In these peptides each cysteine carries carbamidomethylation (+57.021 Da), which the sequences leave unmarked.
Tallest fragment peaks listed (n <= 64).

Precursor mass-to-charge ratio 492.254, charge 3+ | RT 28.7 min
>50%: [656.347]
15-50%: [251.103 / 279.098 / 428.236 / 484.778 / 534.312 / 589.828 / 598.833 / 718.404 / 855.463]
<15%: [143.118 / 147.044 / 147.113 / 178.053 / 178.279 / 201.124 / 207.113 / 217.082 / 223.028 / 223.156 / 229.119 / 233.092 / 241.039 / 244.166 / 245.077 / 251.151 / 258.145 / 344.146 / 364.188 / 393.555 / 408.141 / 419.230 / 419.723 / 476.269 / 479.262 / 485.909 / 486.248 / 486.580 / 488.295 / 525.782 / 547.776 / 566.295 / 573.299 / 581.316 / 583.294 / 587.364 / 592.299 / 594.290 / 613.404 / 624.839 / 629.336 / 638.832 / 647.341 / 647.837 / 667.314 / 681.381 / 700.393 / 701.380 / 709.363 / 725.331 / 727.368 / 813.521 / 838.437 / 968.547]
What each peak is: 147.113 [y1] | 201.124 [y2-NH3] | 217.082 [internal DE-CO] | 223.156 [internal LH-CO] | 229.119 [internal EV] | 245.077 [internal DE] | 251.103 [a2] | 251.151 [internal LH] | 279.098 [b2] | 344.146 [internal DEV] | 408.141 [b3] | 419.723 [y7-NH3^2+] | 428.236 [y7^2+] | 476.269 [y8-NH3^2+] | 479.262 [internal EVLH] | 484.778 [y8^2+] | 486.248 [parent-H2O^3+] | 486.580 [parent-NH3^3+] | 488.295 [y4] | 534.312 [y9^2+] | 587.364 [y5] | 589.828 [y10-H2O^2+] | 598.833 [y10^2+] | 647.341 [y11-H2O^2+] | 647.837 [y11-NH3^2+] | 656.347 [y11^2+] | 701.380 [y6-NH3] | 718.404 [y6] | 838.437 [y7-NH3] | 855.463 [y7] | 968.547 [y8]
Peptide call: YDEVLHMVRNAK
Confidence: 99%
Modified residues: none; Calculated monoisotopic mass: 1473.7398 Da; Matched intensity: 81%; Cleavages seen: 9 of 11; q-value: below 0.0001; Precursor neutral mass: 1473.740 Da

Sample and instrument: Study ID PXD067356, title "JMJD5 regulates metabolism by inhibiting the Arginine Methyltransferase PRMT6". Species in the dataset: Homo sapiens and Mus musculus. Recorded for this sample: genotype: JMJD5 wild type. Peptides were produced with trypsin as the protease. Which instrument and fragmentation? Orbitrap Fusion Lumos and HCD.